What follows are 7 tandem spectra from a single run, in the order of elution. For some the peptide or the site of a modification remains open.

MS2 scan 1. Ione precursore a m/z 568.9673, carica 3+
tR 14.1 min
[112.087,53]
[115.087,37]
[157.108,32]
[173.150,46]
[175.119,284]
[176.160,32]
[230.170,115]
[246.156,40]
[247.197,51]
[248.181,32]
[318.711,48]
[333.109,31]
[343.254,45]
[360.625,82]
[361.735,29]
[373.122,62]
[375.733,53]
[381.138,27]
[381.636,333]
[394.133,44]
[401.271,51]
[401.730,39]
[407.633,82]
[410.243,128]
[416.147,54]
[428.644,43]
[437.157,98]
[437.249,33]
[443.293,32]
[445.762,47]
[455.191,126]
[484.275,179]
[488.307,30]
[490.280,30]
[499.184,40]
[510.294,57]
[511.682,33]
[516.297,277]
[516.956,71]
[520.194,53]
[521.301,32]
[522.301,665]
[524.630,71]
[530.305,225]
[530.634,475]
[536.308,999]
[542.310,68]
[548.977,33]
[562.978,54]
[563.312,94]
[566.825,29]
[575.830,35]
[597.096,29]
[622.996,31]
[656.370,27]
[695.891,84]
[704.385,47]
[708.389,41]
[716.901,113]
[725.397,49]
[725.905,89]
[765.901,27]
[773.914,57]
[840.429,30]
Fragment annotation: 536.308 precursor-H3PO4+++; 175.119 y1; 410.243 b5-H3PO4++; 230.170 cleaved tag; 716.901 b11-H3PO4++; 112.087 Imm-R-NH3; 375.733 b4++; 318.711 b3++; 445.762 b6-H3PO4++; 343.254 b1; 157.108 y1-H2O; 566.825 b8-H3PO4++
Peptide candidates:
  (+229.16)-IHRNS(+79.97)AIESGRR, 0.85
  (+229.16)-IHRNSAIES(+79.97)GRR, 0.15
Neutral mass: 1703.880 Da
Order not shown by the fragments: H2-R3, S5-R11

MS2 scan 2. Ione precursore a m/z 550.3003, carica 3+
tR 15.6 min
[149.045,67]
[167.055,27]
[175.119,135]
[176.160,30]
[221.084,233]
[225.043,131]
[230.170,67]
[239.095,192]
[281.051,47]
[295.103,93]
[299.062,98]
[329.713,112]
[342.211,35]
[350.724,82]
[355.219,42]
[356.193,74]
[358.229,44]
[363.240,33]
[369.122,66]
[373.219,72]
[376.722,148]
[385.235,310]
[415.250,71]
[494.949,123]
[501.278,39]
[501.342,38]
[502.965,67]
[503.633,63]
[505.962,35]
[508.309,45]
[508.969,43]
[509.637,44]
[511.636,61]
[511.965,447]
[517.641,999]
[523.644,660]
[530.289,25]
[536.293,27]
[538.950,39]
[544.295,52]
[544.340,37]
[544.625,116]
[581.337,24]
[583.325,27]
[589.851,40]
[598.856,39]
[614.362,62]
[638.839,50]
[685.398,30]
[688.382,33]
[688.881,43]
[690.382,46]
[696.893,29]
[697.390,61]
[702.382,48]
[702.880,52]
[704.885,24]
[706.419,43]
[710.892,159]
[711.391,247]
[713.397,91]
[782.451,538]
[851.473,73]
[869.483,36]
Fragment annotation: 517.641 precursor-H3PO4+++; 782.451 y7; 385.235 b5-H3PO4++; 175.119 y1; 544.625 precursor-NH3+++; 350.724 b4++; 356.193 y3-NH3; 851.473 y8-H3PO4; 373.219 y3; 230.170 cleaved tag; 614.362 y5; 544.295 precursor-H2O+++; 638.839 b9++; 589.851 b9-H3PO4++; 501.278 y4; 544.340 b3; 342.211 b4-NH3++; 685.398 y6; 583.325 y11-H3PO4++
Peptide candidates:
  (+229.16)-RTGRS(+79.97)PALQPTR, 0.99
Neutral mass: 1647.879 Da
Order not shown by the fragments: R1-G3, P10-T11

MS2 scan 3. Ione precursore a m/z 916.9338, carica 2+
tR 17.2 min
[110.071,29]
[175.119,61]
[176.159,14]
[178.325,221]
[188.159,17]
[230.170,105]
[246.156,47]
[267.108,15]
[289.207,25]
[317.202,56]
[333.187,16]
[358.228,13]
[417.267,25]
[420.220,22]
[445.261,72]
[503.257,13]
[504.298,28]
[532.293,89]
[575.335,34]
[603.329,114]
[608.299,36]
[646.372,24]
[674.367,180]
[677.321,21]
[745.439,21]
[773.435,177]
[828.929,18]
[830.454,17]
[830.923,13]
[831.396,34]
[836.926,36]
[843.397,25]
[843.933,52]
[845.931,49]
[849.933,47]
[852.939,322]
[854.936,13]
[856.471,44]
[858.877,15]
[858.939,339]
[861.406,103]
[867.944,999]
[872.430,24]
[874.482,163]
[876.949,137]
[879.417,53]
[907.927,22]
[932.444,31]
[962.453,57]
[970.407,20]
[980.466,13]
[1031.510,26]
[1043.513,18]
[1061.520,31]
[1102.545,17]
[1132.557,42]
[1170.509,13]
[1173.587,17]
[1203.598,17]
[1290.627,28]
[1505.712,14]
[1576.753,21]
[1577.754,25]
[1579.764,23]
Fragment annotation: 867.944 precursor-H3PO4++; 674.367 b5; 773.435 b6; 874.482 b7; 603.329 b4; 230.170 cleaved tag; 861.406 y9-H3PO4; 532.293 b3; 445.261 b2; 175.119 y1; 962.453 y10-H3PO4; 317.202 b1; 246.156 y2; 856.471 b7-H2O; 1132.557 y12-H3PO4; 608.299 y6; 575.335 a4; 1061.520 y11-H3PO4; 1290.627 y14-H3PO4; 504.298 a3; 417.267 a2; 289.207 a1; 646.372 a5; 420.220 y4; 907.927 precursor-H2O++; 745.439 a6; 677.321 y7-H3PO4; 1203.598 y13-H3PO4; 333.187 y3; 503.257 y5-H2O
Peptide candidates:
  (+229.16)-SQSAAVTPSS(+79.97)STSSAR, 0.55
  (+229.16)-SQSAAVTPS(+79.97)SSTSSAR, 0.20
  (+229.16)-SQSAAVT(+79.97)PSSSTSSAR, 0.15
  (+229.16)-SQSAAVTPSSST(+79.97)SSAR, 0.05
Neutral mass: 1831.853 Da

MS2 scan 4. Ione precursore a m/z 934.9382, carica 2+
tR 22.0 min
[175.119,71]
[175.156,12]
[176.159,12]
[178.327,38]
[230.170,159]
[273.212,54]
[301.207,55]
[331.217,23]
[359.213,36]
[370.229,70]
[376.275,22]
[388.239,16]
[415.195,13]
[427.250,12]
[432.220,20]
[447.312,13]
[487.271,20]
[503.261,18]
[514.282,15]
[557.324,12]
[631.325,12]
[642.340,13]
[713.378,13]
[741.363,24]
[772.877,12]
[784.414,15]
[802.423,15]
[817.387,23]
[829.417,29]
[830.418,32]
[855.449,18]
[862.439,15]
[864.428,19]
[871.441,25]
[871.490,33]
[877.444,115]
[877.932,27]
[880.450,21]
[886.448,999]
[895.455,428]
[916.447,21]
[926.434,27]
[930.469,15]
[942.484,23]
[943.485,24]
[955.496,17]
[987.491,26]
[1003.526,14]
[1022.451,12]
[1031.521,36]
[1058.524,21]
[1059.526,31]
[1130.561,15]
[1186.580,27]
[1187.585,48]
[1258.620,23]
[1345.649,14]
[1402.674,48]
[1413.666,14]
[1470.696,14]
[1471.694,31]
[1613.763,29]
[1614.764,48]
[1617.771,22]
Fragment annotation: 230.170 cleaved tag; 175.119 y1; 370.229 b2-H2O; 301.207 b1; 273.212 a1; 829.417 y9; 926.434 precursor-NH3++; 1186.580 y14; 987.491 y11; 943.485 b10-H3PO4 iso1; 942.484 b10-H3PO4; 1058.524 y12; 916.447 y10; 432.220 y4; 503.261 y5; 855.449 b9-H3PO4; 388.239 b2; 514.282 b4-H3PO4; 784.414 b8-H3PO4; 1470.696 y18-H3PO4; 713.378 b7-H3PO4; 415.195 y4-NH3; 642.340 b6-H3PO4; 1022.451 b10-H2O; 427.250 b3-H2O
Peptide candidates:
  (+229.16)-ASGS(+79.97)AGAAASPSAAAAGER, 0.70
  (+229.16)-AS(+79.97)GSAGAAASPSAAAAGER, 0.30
Neutral mass: 1867.862 Da

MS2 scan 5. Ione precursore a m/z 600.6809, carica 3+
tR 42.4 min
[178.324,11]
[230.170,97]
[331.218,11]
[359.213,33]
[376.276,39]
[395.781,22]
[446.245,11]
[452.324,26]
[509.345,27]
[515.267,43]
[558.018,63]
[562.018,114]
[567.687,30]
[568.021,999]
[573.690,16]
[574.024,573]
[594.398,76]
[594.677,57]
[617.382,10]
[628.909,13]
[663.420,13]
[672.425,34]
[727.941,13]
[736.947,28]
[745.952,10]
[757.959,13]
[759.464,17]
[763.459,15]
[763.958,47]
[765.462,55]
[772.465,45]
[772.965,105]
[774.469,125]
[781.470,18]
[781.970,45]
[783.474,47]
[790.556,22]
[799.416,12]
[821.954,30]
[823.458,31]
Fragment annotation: 568.021 precursor-H3PO4+++; 230.170 cleaved tag; 594.398 y7++; 594.677 precursor-H2O+++; 515.267 b3-H3PO4; 376.276 y1; 672.425 y9-H3PO4++; 359.213 b1; 509.345 y5++; 452.324 y4++; 395.781 y3++; 790.556 y3; 628.909 y8-H3PO4++; 799.416 b6-H3PO4; 331.218 a1; 446.245 b2
Peptide candidates:
  (+229.16)-ESS(+79.97)GLNLGK(+229.16)K(+229.16), 0.99
Neutral mass: 1799.021 Da
Order not shown by the fragments: G4-L5, G8-K9

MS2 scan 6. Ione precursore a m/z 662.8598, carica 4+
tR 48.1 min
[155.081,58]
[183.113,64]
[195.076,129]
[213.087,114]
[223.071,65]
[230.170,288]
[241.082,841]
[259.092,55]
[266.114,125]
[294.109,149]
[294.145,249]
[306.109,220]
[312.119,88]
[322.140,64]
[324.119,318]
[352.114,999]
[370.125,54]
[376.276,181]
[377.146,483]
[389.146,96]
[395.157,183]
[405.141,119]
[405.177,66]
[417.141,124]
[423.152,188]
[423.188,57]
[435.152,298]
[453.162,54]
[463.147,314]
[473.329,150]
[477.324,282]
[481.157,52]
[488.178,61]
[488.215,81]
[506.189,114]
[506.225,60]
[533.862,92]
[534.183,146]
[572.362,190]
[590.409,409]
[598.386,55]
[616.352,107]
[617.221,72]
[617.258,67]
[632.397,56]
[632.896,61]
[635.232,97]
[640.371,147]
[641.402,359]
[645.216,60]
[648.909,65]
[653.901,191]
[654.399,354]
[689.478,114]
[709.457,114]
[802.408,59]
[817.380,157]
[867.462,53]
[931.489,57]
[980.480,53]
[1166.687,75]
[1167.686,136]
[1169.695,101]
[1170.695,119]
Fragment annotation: 590.409 y3; 230.170 cleaved tag; 477.324 y2; 572.362 b4; 376.276 y1; 640.371 b12-H3PO4++; 689.478 y4; 802.408 b14++; 931.489 b17-H3PO4++; 980.480 b17++; 867.462 b16-H3PO4++
Peptide candidates:
  (+229.16)-IAGTPGTGGRLS(+79.97)PENNQVLTK(+229.16), 0.75
  (+229.16)-IAGTPGT(+79.97)GGRLSPENNQVLTK(+229.16), 0.10
Neutral mass: 2647.410 Da

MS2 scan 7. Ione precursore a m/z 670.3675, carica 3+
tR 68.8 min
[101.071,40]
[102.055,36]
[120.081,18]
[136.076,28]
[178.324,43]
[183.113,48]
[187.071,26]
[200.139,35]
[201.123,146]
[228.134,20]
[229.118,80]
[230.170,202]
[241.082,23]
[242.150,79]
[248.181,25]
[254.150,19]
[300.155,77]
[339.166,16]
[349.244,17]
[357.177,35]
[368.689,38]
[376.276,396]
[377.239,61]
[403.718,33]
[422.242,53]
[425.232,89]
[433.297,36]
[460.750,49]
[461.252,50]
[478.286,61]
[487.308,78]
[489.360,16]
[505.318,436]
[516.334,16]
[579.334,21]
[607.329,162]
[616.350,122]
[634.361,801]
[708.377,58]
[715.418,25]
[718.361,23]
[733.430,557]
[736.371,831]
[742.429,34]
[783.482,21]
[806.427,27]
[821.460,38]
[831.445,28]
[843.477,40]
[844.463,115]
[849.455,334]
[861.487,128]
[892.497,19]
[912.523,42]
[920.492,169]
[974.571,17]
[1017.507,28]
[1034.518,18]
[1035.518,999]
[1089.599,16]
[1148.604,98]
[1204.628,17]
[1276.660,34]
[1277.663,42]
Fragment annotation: 1035.518 b7; 736.371 b4; 634.361 y3; 733.430 y4; 505.318 y2; 376.276 y1; 849.455 b5; 230.170 cleaved tag; 920.492 b6; 607.329 b3; 201.123 internal DL-CO; 861.487 y5; 616.350 y3-H2O; 844.463 y5-NH3; 1148.604 b8; 229.118 internal DL; 242.150 internal LQ; 487.308 y2-H2O; 300.155 internal LAD; 377.239 b1; 478.286 b2; 708.377 a4; 422.242 y5-H2O++; 1277.663 b9 iso1; 843.477 y5-H2O; 101.071 Imm-Q; 821.460 a5; 102.055 Imm-E; 357.177 internal DLQ; 200.139 internal QV-CO; 1276.660 b9; 831.445 b5-H2O; 1017.507 b7-H2O; 187.071 internal AD; 715.418 y4-H2O; 718.361 b4-H2O; 579.334 a3; 228.134 internal QV; 892.497 a6; 120.081 Imm-F; 974.571 y6; 349.244 a1; 1089.599 y7
Peptide candidates:
  (+229.16)-FTEELADLQVEEK(+229.16), 0.99
Neutral mass: 2008.081 Da
Order not shown by the fragments: none

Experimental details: The sample under study is from Mus musculus. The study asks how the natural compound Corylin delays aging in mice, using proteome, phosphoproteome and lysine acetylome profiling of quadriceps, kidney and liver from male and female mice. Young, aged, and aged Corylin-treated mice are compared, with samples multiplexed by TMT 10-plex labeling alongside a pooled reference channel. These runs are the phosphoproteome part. Sample details: strain: C57BL/6J; material: quadriceps muscle; extract: TiO2 phosphopeptide enrichment (acetyl-lysine flow-through); sex: male; mixed groups: young, aged, aged + Corylin, pooled reference. The proteins underwent trypsin digestion. The peptides were measured on Orbitrap Fusion Lumos.